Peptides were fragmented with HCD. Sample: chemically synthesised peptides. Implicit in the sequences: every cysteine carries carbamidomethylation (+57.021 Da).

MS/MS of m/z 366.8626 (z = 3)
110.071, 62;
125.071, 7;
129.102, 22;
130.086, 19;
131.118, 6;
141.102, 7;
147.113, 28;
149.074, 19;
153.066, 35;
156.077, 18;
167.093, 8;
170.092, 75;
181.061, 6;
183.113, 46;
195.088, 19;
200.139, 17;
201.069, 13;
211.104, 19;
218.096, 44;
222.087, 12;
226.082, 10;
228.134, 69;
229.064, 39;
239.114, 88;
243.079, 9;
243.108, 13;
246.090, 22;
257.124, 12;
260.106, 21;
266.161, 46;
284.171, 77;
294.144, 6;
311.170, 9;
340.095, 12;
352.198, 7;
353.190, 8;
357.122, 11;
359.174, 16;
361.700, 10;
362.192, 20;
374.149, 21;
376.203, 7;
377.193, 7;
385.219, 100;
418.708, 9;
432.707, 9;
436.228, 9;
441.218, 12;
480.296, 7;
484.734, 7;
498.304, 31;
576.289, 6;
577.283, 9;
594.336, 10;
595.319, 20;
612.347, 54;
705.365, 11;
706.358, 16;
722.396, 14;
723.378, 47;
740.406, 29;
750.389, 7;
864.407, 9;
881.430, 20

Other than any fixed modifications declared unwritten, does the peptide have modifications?
No, none to report.

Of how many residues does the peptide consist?
Residues: 9.

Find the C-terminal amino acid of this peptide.
Lysine [K].

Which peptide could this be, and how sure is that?
LNMQNITHK (prob. 99%)

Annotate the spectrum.
- imm. H, 110.071
- y1-H2O, 129.102
- y1-NH3, 130.086
- y1, 147.113
- a2, 200.139
- internal-NM-CO, 218.096
- b2, 228.134
- internal-TH, 239.114
- internal-QN, 243.108
- internal-NM, 246.090
- internal-MQ, 260.106
- y2-H2O, 266.161
- y2, 284.171
- internal-ITH, 352.198
- b3, 359.174
- y6-H2O^2+, 361.700
- y6-NH3^2+, 362.192
- internal-NMQ, 374.149
- y3, 385.219
- y7^2+, 436.228
- y4-H2O, 480.296
- y8-NH3^2+, 484.734
- y4, 498.304
- y5-H2O, 594.336
- y5-NH3, 595.319
- y5, 612.347
- y6-H2O, 722.396
- y6-NH3, 723.378
- y6, 740.406

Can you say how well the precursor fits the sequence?
Theoretical m/z 366.8623; mass error +0.7 ppm.

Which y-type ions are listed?
y1, y2, y3, y4, y5, y6 and y7.

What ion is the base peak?
What appears at m/z 385.219 is y3, namely the last 3 residues (THK), charge 1+.

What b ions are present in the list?
b2 and b3.